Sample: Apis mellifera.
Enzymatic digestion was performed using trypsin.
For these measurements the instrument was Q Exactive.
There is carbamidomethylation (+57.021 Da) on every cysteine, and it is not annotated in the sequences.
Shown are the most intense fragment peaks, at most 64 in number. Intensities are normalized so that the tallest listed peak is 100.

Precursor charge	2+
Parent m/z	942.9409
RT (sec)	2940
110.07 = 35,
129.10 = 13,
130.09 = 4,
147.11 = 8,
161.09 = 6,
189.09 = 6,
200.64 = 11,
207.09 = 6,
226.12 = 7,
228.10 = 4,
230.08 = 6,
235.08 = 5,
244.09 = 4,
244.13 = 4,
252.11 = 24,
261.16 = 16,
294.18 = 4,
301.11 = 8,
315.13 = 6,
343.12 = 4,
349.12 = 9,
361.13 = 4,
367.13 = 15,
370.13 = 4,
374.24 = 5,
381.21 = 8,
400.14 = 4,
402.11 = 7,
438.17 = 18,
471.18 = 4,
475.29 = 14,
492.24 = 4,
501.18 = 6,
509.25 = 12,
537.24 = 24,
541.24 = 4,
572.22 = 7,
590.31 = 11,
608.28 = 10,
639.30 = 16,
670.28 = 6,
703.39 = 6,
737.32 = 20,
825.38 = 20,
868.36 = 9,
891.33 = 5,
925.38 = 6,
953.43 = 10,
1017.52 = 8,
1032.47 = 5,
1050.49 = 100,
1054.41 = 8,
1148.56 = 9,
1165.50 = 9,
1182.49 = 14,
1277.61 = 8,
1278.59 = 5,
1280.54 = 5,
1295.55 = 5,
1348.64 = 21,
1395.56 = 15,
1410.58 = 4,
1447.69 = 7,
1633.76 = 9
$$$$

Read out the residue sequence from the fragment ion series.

The precursor appears at m/z 942.9409 with charge 2+; its neutral mass is 1883.867 Da.

For the y series, read from the C-terminus and start from water plus a proton (19.018):
y1 147.11: +128.09 = K
y2 261.16: +114.05 = N
y3 374.24: +113.08 = L/I
y4 475.29: +101.05 = T
y5 590.31: +115.02 = D
y6 703.39: +113.08 = L/I
y(n) 1017.52: +314.13 = tentatively Q + W, order unknown
y(n) 1148.56: +131.04 = M
y(n) 1277.61: +129.05 = E
y(n) 1348.64: +71.03 = A
y(n) 1447.69: +99.05 = V
y(n) 1633.76: +186.07 = tentatively W, or A + D, or E + G, order unknown
Delta mass, final y ion to intact peptide (MH+): 251.11 = tentatively H + N, order unknown

Here is the b series, read from the N-terminus and starting from a proton (1.007):
b2 252.11: +251.10 = tentatively H + N, order unknown
b3 367.13: +115.02 = D
b4 438.17: +71.04 = A
b5 537.24: +99.07 = V
b6 608.28: +71.04 = A
b7 737.32: +129.04 = E
b8 868.36: +131.04 = M
b9 925.38: +57.02 = G
b10 1054.41: +129.03 = E
b12 1295.55: +241.14 = tentatively L/I + Q, order unknown
b13 1410.58: +115.03 = D

Between the cleavages of b 1054.41 and y 703.39, by the precursor mass: 128.08 = Q

Sequence with mass gaps: [gap 251.10]DAVAEMGEQLDTLNK. I and L are not distinguished.

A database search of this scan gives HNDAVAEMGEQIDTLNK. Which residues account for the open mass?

- HN: calculated 251.102, observed 251.10
The whole peptide comes to 1883.868 Da, against 1883.867 measured.

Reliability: very high, 99%
Annotated peaks: y1 (147.11), y2 (261.16), y3 (374.24), y4 (475.29), y5 (590.31), y6 (703.39), y9 (1017.52), y10 (1148.56), y11 (1277.61), y11++ (639.30), y12 (1348.64), y13 (1447.69), y15 (1633.76), b2 (252.11), b3 (367.13), b4 (438.17), b5 (537.24), b6 (608.28), b7 (737.32), b8 (868.36), b9 (925.38), b10 (1054.41), b11 (1182.49), b12 (1295.55), b13 (1410.58), y1-H2O (129.10), y1-NH3 (130.09), y2-NH3 (244.13), b2-NH3 (235.08), b3-H2O (349.12), ND internal (230.08), NDA internal (301.11), GEQ internal (315.13), imm H (110.07)